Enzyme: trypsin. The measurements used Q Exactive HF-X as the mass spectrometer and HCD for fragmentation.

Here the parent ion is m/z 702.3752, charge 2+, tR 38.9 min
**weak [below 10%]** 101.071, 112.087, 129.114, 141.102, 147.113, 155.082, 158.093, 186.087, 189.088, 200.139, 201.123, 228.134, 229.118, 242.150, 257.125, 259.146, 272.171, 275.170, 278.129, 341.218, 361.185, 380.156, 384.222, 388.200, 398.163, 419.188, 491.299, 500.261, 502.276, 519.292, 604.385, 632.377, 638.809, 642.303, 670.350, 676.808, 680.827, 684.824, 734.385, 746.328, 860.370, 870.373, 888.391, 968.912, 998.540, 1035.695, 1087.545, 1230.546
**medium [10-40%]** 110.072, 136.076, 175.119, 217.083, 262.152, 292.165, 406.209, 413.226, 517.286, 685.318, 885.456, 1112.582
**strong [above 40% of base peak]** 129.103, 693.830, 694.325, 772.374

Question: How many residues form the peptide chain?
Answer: Its length is 11 residues.

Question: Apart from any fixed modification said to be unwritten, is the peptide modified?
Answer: No modifications to list.

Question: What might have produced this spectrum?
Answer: YKNILPFDHTR
P(correct): 99%

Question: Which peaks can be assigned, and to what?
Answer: immonium H = 110.072, immonium R-NH3 = 112.087, immonium R = 129.114, immonium Y = 136.076, y1-NH3 = 158.093, y1 = 175.119, b2 = 292.165, internal NIL = 341.218, b3-H2O = 388.200, b3 = 406.209, y3 = 413.226, a4 = 491.299, b4 = 519.292, a5 = 604.385, b5 = 632.377, y6 = 772.374, y7 = 885.456, y8 = 998.540, y9 = 1112.582

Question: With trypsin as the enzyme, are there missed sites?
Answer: 1, on the C-terminal side of K2.

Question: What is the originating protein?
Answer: Tyrosine-protein phosphatase non-receptor type 11 (PTPN11, Q06124), residues 279 to 289.